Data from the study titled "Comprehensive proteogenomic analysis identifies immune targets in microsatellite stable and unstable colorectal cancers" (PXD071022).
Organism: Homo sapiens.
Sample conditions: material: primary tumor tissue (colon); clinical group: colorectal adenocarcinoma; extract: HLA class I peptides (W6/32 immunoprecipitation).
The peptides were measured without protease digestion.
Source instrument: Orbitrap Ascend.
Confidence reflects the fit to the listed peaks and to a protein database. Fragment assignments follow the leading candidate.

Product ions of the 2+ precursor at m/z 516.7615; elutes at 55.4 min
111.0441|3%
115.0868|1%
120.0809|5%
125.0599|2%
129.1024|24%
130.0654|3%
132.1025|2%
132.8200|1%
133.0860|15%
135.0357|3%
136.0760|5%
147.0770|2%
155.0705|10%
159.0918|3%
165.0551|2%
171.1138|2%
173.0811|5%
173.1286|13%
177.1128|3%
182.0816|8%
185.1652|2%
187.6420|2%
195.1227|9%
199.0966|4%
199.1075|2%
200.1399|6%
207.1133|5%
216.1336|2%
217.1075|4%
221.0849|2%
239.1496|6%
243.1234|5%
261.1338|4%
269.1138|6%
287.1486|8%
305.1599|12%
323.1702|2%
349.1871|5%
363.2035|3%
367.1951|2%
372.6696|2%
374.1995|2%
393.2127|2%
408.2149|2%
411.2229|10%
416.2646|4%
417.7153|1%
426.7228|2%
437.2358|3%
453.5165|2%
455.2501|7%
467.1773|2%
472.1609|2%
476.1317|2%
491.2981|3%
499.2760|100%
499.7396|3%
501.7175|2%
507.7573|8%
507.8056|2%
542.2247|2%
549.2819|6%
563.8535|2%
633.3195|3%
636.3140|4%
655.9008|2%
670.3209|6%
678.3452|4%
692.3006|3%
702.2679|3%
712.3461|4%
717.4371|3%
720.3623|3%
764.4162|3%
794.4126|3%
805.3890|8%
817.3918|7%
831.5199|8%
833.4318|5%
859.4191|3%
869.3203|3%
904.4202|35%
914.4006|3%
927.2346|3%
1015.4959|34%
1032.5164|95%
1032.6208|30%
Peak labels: 182.0816 y1 +Y | 269.1138 y2 +S | 542.2247 y4 +WS | 670.3209 y5 +K | 817.3918 y6 +F | 904.4202 y7 +S | 216.1336 b2 +KS | 363.2035 b3 +F | 491.2981 b4 +K | 764.4162 b6 +WS | 199.1075 b2-NH3 | 374.1995 b6-NH3++ | 833.4318 b7-H2O | 417.7153 b7-NH3++ | 507.7573 parent-H2O++ | 1032.5164 parent | 120.0809 imm F | 136.0760 imm Y | 159.0918 imm W
Interpretation: KSFKWSSY, probability 99%
Modified residues: none
Elemental formula: C50H69N11O13
Monoisotopic mass: 1031.5076 Da
Intensity explained: 31%
Backbone bonds with an ion: 6 of 7